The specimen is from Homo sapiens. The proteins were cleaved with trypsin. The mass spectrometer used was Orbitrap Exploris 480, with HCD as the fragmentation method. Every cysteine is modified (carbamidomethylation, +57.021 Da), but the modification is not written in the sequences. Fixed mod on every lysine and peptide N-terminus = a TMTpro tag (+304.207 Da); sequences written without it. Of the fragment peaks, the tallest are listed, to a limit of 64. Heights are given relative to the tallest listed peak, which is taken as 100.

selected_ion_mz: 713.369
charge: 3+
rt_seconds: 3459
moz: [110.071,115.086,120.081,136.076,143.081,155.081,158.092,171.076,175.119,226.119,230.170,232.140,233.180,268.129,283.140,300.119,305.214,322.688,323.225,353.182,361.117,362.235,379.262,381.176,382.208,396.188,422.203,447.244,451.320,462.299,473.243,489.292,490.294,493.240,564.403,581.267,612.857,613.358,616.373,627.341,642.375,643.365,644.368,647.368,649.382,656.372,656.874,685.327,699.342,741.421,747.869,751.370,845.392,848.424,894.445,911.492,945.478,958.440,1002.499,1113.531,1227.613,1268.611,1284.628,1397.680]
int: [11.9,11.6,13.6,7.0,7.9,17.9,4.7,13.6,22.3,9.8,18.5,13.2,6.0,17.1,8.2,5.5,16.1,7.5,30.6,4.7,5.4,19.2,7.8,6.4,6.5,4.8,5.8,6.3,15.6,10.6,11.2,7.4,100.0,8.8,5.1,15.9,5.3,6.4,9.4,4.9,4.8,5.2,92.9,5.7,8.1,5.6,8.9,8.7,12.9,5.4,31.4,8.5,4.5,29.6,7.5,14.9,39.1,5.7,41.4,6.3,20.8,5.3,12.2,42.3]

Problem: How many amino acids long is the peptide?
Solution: Residue count: 19.

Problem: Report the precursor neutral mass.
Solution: First m/z − 1.00728, then × 3: 2137.085 Da.

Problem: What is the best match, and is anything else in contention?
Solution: GQPGPP(+15.99)GPQGPPGIGYEGR (fairly high)

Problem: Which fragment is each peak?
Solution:
136.076 → imm Y
143.081 → internal-P(+15.99)G-CO
155.081 → internal-PG
158.092 → y1-NH3
171.076 → internal-P(+15.99)G
175.119 → y1
226.119 → internal-QP
232.140 → y2
268.129 → internal-GPP(+15.99)
283.140 → internal-QPG
305.214 → whole tag
362.235 → b1
396.188 → internal-P(+15.99)GPQ
422.203 → internal-PGPP(+15.99)G
462.299 → a2
473.243 → y9^2+
490.294 → b2
493.240 → y10-NH3^2+
581.267 → y5
616.373 → a4
627.341 → b4-NH3
644.368 → b4
699.342 → y14^2+
741.421 → b5
747.869 → y15^2+
751.370 → y7
848.424 → y8
911.492 → b7
945.478 → y9
1002.499 → y10
1113.531 → y11-NH3
1227.613 → y12
1284.628 → y13
1397.680 → y14